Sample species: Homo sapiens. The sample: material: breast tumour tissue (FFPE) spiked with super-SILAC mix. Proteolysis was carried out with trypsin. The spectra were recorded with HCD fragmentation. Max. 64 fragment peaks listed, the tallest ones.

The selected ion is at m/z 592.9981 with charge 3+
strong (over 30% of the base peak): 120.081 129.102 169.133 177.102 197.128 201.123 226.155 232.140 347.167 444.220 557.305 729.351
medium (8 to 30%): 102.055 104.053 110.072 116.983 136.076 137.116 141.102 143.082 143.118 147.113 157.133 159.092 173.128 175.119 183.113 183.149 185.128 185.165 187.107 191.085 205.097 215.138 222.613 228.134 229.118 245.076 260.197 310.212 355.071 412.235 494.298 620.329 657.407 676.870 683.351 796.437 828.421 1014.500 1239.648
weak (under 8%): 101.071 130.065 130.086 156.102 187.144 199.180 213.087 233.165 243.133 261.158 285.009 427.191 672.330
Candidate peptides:
* DIPVLPKWVGDLPN(+0.98)GR: 0.99
Modifications: deamidation on N14
Matched intensity: 58%
From protein: Mucin-like protein 1 (MUCL1, Q96DR8)
Position in protein: 72-87
Protein's organism: Homo sapiens
Order taken from the database: D1-I2, P3-V4, P6-K7
Peak assignments:
159.092 → W immonium
169.133 → PV-CO internal
175.119 → y1
197.128 → PV internal
201.123 → a2
213.087 → PN(+0.98) internal
222.613 → y4++
226.155 → PK internal
229.118 → b2
232.140 → y2
310.212 → IPV internal
347.167 → y3
412.235 → PKW internal
427.191 → y4-NH3
444.220 → y4
557.305 → y5
620.329 → y11++
672.330 → y6
676.870 → y12++
683.351 → PKWVGD internal
729.351 → y7
828.421 → y8
1014.500 → y9
1239.648 → y11